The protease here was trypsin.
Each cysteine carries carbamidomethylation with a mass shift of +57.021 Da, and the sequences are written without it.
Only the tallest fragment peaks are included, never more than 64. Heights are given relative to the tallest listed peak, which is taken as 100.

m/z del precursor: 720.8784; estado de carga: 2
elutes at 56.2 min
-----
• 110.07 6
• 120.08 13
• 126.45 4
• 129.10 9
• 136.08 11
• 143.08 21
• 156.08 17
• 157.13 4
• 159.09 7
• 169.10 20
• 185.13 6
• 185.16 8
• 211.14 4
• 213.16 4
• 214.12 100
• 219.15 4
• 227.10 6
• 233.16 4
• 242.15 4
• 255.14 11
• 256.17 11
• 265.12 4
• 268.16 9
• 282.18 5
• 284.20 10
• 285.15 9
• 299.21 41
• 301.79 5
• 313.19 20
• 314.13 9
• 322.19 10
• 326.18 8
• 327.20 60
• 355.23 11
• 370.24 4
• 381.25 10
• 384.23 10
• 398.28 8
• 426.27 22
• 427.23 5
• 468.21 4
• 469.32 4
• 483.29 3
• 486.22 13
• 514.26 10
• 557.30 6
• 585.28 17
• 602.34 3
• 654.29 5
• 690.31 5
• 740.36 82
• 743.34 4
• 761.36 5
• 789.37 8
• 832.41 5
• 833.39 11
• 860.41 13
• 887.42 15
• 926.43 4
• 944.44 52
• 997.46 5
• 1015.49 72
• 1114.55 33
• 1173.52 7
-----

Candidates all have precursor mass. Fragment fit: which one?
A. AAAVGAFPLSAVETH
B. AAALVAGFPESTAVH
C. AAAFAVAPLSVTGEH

Candidate B, AAALVAGFPESTAVH. Matched ions (b and y): 5 for A, 14 for B and 4 for C.

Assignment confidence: 99%
Fragment matches: 214.12 -> b3 | 740.36 -> y7 | 1015.49 -> y10 | 327.20 -> b4 | 944.44 -> y9 | 299.21 -> a4 | 1114.55 -> y11 | 426.27 -> b5 | 143.08 -> b2 | 585.28 -> int. PESTAV | 156.08 -> y1 | 887.42 -> y8 | 120.08 -> F immonium | 486.22 -> int. PESTA | 256.17 -> int. AAL | 355.23 -> int. AALV | 255.14 -> y2 | 514.26 -> y5 | 284.20 -> int. ALV | 314.13 -> int. PES | 185.16 -> int. LV-CO | 398.28 -> a5 | 326.18 -> y3 | 185.13 -> int. AL | 110.07 -> H immonium | 227.10 -> int. PE | 427.23 -> y4 | 157.13 -> int. AL-CO | 213.16 -> int. LV | 926.43 -> y9-H2O